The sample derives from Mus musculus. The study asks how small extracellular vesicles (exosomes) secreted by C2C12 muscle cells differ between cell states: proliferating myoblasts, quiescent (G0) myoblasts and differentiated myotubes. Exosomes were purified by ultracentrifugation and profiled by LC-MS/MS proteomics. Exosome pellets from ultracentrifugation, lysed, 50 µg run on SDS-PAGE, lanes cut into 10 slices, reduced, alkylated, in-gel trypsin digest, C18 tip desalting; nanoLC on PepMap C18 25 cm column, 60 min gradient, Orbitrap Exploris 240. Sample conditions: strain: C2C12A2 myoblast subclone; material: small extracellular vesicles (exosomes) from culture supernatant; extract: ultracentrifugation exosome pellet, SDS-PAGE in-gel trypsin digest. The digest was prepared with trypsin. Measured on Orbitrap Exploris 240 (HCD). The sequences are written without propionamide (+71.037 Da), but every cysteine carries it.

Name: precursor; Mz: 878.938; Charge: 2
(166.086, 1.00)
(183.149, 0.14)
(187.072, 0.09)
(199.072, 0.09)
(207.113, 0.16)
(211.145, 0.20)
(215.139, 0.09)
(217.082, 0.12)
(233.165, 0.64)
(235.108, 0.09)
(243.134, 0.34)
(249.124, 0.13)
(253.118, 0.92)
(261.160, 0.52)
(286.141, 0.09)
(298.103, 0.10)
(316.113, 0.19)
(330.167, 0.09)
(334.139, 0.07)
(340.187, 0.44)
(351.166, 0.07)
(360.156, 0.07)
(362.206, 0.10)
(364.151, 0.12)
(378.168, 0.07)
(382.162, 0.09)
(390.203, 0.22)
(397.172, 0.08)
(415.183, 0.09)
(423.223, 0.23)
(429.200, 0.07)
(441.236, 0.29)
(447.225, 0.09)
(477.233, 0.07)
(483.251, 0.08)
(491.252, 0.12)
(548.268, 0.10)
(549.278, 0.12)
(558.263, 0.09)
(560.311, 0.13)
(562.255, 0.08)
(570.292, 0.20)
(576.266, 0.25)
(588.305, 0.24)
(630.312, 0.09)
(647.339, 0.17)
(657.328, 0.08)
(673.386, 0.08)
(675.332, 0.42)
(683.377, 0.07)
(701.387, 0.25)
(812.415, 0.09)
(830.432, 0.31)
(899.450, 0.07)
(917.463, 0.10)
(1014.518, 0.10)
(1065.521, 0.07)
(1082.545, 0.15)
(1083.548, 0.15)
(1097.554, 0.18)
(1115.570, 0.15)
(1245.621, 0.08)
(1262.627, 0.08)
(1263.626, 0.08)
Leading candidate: FLEGEVPLETFLESF, probability 99%
Formula: C84H121N15O26
Bonds covered: 11 of 14
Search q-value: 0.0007
Source protein: Vacuolar protein sorting-associated protein 37C (Vps37c, Q8R105)
Protein positions: 122-136
Observed mass: 1755.861 Da
Termini: one end was not made by the enzyme
Stretches of unproven order: F1-L2, P7-E9
Assignments: 166.086: y1 | 183.149: int(PL-28) | 187.072: int(EG) | 199.072: int(ES-18) | 211.145: int(PL) | 215.139: int(LE-28) | 217.082: int(ES) | 233.165: a2 | 235.108: y2-18 | 243.134: int(LE) | 249.124: int(TF) | 253.118: y2 | 261.160: b2 | 286.141: int(GEV) | 298.103: int(EGE-18) | 316.113: int(EGE) | 330.167: int(LES) | 340.187: int(PLE) | 360.156: int(ETF-18) | 362.206: a3 | 364.151: y3-18 | 378.168: int(ETF) | 382.162: y3 | 390.203: b3 | 415.183: int(EGEV) | 429.200: int(LEGE) | 441.236: int(PLET) | 447.225: b4 | 477.233: y4-18 | 491.252: int(LETF) | 548.268: a5 | 558.263: b5-18 | 576.266: b5 | 588.305: int(PLETF) | 647.339: a6 | 657.328: b6-18 | 675.332: b6 | 701.387: int(PLETFL) | 1014.518: b9 | 1082.545: y9 | 1083.548: y9 isotope | 1097.554: b10-18 | 1115.570: b10 | 1262.627: b11 | 1263.626: b11 isotope